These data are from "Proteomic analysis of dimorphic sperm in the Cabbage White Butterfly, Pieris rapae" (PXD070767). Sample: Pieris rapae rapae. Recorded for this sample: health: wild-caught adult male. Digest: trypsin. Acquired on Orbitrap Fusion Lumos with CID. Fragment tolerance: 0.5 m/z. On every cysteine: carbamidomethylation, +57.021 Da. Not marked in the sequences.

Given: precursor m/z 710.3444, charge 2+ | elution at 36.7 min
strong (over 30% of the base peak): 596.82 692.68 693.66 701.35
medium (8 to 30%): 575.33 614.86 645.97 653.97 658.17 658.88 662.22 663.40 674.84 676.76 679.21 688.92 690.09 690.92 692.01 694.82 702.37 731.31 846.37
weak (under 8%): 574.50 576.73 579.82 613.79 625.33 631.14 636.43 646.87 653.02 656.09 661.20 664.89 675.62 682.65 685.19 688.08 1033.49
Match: ASNDWDSQQLKK
Reliability: high
Close rivals: nothing close
Molecular formula: C60H94N18O22
Calculated mass: 1418.6790 Da
Matched intensity: 15%
Bonds covered: 3 of 11
Precursor neutral mass: 1418.674 Da
Fragment annotation: a6 at 661.20 | y11^2 at 674.84 | precursor-H2O^2 at 701.35 | y6 at 731.31 | y7 at 846.37